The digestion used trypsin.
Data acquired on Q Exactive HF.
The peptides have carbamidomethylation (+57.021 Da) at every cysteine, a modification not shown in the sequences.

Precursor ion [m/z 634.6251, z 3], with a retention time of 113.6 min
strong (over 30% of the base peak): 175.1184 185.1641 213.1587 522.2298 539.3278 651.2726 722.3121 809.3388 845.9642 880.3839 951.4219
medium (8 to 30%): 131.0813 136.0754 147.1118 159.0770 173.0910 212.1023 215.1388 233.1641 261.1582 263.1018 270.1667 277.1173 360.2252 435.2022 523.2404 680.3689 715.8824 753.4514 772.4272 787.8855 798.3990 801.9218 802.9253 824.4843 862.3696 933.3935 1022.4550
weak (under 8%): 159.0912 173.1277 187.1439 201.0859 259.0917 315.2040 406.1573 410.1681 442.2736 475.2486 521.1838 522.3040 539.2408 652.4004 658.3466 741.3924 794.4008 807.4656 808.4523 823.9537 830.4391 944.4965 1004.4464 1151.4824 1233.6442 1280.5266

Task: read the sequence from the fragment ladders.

The precursor sits at m/z 634.6251 with charge 3+, so the neutral mass is 1900.853 Da.

We read the y series from the C-terminus, starting from water plus a proton (19.018):
y1 175.1184: +156.1006 = R
y3 435.2022: +260.0838 = possibly E + M (order not shown)
y4 522.2298: +87.0276 = S
y5 651.2726: +129.0428 = E
y6 722.3121: +71.0395 = A
y7 809.3388: +87.0267 = S
y8 880.3839: +71.0451 = A
y9 951.4219: +71.0380 = A
y10 1022.4550: +71.0331 = A
y11 1151.4824: +129.0274 = E
y12 1280.5266: +129.0442 = E
Last y ion to whole peptide (MH+): 621.33 = a gap (residues unknown)

b ions read from the N-terminal end; the starting point is a proton (1.007):
b2 213.1587: +212.1514 = possibly L/I + V (order not shown)
b3 360.2252: +147.0665 = F
b4 475.2486: +115.0234 = D

b 475.2486 plus y 1280.5266 differs from the neutral mass plus two protons by 147.09 = F

So far the sequence reads [212.1514 Da]FDFEEAAASAES[260.0838 Da]R, with masses in place of the unread parts.

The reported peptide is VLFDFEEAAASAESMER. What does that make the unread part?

VL accounts for the 212.1514 gap (calc. 212.152).
ME accounts for the 260.0838 gap (calc. 260.083).
Its calculated mass is 1900.851 Da, and the precursor gives 1900.853.

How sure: 0.99
Assignments:
y1 +R 175.1184
y3 +ME 435.2022
y4 +S 522.2298
y5 +E 651.2726
y6 +A 722.3121
y7 +S 809.3388
y8 +A 880.3839
y9 +A 951.4219
y10 +A 1022.4550
y11 +E 1151.4824
y12 +E 1280.5266
b2 +VL 213.1587
b3 +F 360.2252
b4 +D 475.2486
y8-H2O 862.3696
y9-H2O 933.3935
y10-H2O 1004.4464
a2 185.1641
int AS-CO 131.0813
int AS 159.0770
int EA-CO 173.0910
int EA 201.0859
int LF-CO 233.1641
int EE 259.0917
int LF 261.1582
int FD 263.1018
int FE 277.1173
int FEE 406.1573
int FDF 410.1681
int DFEE 521.1838